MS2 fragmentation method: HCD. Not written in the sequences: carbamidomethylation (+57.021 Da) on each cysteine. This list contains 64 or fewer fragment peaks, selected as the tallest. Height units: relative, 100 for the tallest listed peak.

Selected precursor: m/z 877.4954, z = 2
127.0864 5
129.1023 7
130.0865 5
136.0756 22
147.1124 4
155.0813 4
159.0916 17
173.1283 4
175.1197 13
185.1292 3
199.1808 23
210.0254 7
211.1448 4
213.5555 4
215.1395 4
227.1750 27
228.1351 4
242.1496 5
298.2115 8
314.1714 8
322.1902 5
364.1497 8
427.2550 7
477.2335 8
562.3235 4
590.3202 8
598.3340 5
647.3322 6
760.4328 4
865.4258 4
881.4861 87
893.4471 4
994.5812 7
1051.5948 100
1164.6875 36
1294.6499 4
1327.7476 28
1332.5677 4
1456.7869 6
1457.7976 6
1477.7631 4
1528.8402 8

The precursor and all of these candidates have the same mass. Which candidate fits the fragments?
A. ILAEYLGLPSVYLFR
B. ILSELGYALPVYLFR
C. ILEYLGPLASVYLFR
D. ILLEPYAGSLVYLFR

Answer A: ILAEYLGLPSVYLFR.

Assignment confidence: almost certain, 99%
Annotated peaks: 175.1197 = y1; 322.1902 = y2; 598.3340 = y4; 881.4861 = y7; 994.5812 = y8; 1051.5948 = y9; 1164.6875 = y10; 1327.7476 = y11; 1456.7869 = y12; 227.1750 = b2; 298.2115 = b3; 427.2550 = b4; 590.3202 = b5; 760.4328 = b7; 199.1808 = a2; 562.3235 = a5; 185.1292 = internal LA; 211.1448 = internal LP; 314.1714 = internal LAE; 364.1497 = internal AEY; 477.2335 = internal LAEY; 136.0756 = immonium Y; 1457.7976 = y12 M+1